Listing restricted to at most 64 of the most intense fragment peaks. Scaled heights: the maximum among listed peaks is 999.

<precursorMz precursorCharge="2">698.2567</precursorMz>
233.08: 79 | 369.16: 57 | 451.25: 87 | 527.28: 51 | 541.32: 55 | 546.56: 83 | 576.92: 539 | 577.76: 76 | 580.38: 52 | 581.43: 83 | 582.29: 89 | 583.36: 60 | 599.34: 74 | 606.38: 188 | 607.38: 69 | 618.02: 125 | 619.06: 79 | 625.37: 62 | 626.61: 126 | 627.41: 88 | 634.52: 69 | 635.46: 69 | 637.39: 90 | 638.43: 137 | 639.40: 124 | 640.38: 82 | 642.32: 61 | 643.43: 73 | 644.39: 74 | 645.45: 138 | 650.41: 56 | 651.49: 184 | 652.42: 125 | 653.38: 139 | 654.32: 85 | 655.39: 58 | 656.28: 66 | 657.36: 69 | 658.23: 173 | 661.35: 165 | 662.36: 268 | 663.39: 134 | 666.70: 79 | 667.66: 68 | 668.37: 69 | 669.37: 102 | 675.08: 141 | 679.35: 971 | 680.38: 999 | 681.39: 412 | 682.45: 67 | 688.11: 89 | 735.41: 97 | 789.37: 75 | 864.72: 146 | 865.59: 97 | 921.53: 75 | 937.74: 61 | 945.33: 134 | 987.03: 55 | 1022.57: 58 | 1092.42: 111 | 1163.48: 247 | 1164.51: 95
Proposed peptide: M[Oxidation]TEYDC[Carbamidomethyl]EFAN[Deamidated]V
Probability: 80%
Neutral mass: 1394.499 Da
Explained peaks:
m/z 233.08: y2
m/z 451.25: y4
m/z 580.38: y5
m/z 541.32: b4
m/z 656.28: b5
m/z 945.33: b7
m/z 1092.42: b8
m/z 1163.48: b9
m/z 1164.51: b9 isotope

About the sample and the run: Sample origin: Homo sapiens. Conditions of this sample: material: carotid atherosclerotic plaque tissue; clinical group: carotid atherosclerosis; method: SDS-PAGE in-gel tryptic digest, label-free LC-MS/MS; fraction: gel band 21. Proteolysis was carried out with trypsin. Fragmentation = CID. Expect fragment mass errors of up to 0.5 m/z.